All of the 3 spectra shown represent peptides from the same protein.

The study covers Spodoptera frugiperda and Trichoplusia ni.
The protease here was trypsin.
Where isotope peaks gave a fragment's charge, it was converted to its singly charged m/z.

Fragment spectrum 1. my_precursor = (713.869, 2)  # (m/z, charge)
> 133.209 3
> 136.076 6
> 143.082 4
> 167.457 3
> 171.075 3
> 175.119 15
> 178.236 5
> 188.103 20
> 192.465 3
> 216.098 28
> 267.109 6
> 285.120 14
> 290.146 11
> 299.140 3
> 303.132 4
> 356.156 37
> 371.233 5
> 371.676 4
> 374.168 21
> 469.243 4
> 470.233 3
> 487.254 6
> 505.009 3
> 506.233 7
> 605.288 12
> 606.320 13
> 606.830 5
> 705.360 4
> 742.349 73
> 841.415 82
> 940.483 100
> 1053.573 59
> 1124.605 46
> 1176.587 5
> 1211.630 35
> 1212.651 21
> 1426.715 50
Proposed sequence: NTSAIVVHVSEDR 0.99
Fragment assignments:
m/z 175.119: y1
m/z 188.103: a2
m/z 216.098: b2
m/z 285.120: b3-H2O
m/z 290.146: y2
m/z 303.132: b3
m/z 356.156: b4-H2O
m/z 371.676: y6++
m/z 374.168: b4
m/z 469.243: b5-H2O
m/z 487.254: b5
m/z 605.288: y5
m/z 606.320: y11++
m/z 705.360: precursor-NH3++
m/z 742.349: y6
m/z 841.415: y7
m/z 940.483: y8
m/z 1053.573: y9
m/z 1124.605: y10
m/z 1211.630: y11

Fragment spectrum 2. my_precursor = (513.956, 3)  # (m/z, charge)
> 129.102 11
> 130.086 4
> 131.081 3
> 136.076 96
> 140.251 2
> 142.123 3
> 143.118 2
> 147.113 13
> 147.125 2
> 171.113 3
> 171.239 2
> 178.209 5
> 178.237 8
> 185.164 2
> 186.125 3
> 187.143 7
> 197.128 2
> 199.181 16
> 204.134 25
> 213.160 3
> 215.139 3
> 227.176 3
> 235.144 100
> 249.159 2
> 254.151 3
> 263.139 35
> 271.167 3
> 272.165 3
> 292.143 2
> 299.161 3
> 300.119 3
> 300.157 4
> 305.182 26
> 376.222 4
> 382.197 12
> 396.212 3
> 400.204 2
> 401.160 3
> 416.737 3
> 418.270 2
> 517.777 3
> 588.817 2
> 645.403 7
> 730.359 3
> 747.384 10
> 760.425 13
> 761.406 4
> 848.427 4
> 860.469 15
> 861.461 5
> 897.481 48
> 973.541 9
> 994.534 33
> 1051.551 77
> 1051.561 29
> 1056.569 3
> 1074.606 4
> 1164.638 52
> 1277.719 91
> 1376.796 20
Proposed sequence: YVLLGPHDNLLTGK 0.99
Fragment assignments:
m/z 129.102: y1-H2O
m/z 130.086: y1-NH3
m/z 136.076: imm(Y)
m/z 143.118: int. LG-CO
m/z 147.113: y1
m/z 171.113: int. LG
m/z 185.164: int. VL-CO
m/z 186.125: y2-H2O
m/z 187.143: int. LT-CO
m/z 197.128: int. LT-H2O
m/z 199.181: int. LL-CO
m/z 204.134: y2
m/z 213.160: int. VL
m/z 215.139: int. LT
m/z 227.176: int. LL
m/z 235.144: a2
m/z 263.139: b2
m/z 292.143: int. GPH
m/z 305.182: y3
m/z 376.222: b3
m/z 418.270: y4
m/z 760.425: y7
m/z 897.481: y8
m/z 994.534: y9
m/z 1051.551: y10
m/z 1164.638: y11
m/z 1277.719: y12
m/z 1376.796: y13

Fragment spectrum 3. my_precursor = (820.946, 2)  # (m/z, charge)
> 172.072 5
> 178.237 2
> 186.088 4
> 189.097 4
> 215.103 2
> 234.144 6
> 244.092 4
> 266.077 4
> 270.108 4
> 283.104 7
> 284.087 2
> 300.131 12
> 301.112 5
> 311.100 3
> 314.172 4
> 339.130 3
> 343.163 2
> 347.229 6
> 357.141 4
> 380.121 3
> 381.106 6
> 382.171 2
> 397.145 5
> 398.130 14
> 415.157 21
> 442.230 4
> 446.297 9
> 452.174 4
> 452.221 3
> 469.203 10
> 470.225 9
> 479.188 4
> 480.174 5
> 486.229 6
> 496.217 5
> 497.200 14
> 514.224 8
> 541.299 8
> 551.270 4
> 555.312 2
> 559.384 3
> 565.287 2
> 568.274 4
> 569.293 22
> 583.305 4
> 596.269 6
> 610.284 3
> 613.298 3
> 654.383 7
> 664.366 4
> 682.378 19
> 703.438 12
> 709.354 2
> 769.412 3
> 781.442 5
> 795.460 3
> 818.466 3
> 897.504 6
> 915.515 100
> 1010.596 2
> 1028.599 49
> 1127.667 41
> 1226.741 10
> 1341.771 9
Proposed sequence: NGQDVVLPDGSLVLSK 0.99
Fragment assignments:
m/z 172.072: b2
m/z 186.088: int. GQ
m/z 215.103: int. DV
m/z 234.144: y2
m/z 244.092: int. QD
m/z 270.108: int. PDG
m/z 283.104: b3-NH3
m/z 300.131: b3
m/z 301.112: int. GQD
m/z 314.172: int. DVV
m/z 343.163: int. QDV
m/z 347.229: y3
m/z 357.141: int. PDGS
m/z 397.145: b4-H2O
m/z 398.130: b4-NH3
m/z 415.157: b4
m/z 442.230: int. QDVV
m/z 446.297: y4
m/z 470.225: int. PDGSL
m/z 486.229: a5
m/z 496.217: b5-H2O
m/z 497.200: b5-NH3
m/z 514.224: b5
m/z 559.384: y5
m/z 569.293: int. PDGSLV
m/z 596.269: b6-NH3
m/z 613.298: b6
m/z 703.438: y7
m/z 709.354: b7-NH3
m/z 818.466: y8
m/z 897.504: y9-H2O
m/z 915.515: y9
m/z 1010.596: y10-H2O
m/z 1028.599: y10
m/z 1127.667: y11
m/z 1226.741: y12
m/z 1341.771: y13

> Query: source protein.
Zinc phosphodiesterase ELAC protein 2 (LOC113492130, A0A7E5VAF5, Trichoplusia ni).

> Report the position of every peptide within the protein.
YVLLGPHDNLLTGK (190-203), NGQDVVLPDGSLVLSK (317-332), NTSAIVVHVSEDR (589-601).

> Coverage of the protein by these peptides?
They cover 43 of 1408 residues (3%).